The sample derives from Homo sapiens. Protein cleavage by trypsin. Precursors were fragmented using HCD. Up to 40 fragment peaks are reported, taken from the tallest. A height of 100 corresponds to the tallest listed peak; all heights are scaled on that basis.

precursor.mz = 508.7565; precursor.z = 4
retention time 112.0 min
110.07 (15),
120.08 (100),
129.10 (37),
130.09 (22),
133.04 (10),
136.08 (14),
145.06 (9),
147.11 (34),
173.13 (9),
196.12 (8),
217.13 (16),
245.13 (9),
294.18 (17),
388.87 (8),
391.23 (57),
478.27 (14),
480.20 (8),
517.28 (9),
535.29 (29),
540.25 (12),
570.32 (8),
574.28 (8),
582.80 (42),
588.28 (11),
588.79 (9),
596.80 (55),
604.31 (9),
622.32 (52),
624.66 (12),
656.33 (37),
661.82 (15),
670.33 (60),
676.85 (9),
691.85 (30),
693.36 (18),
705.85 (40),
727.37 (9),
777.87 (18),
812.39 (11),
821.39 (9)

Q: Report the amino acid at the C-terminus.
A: That is lysine (K).

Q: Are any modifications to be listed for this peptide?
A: Yes - carbamidomethylation on C1.

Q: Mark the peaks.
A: 120.08 immonium F, 670.33 b11++, 391.23 y3, 596.80 b10++, 622.32 y6, 705.85 b12++, 129.10 y1-H2O, 147.11 y1, 535.29 y5, 130.09 y1-NH3, 693.36 y7, 777.87 b14++, 294.18 y2, 217.13 int. PF-CO, 661.82 b11-NH3++, 478.27 y4, 136.08 immonium Y, 624.66 y17+++, 540.25 b9++, 588.28 b10-NH3++, 812.39 b15-H2O++, 133.04 a1, 245.13 int. PF, 821.39 b15++, 517.28 y5-H2O, 727.37 y14++, 676.85 y13++, 604.31 y6-H2O, 145.06 int. SG, 480.20 b3, 570.32 y16+++, 196.12 y3++

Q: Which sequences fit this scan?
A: C(cam)YRVTEGRGIFASGSPFK
How sure: 99%

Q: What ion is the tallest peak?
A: Ion: immonium F. m/z: 120.08. Corresponds to the immonium ion of phenylalanine.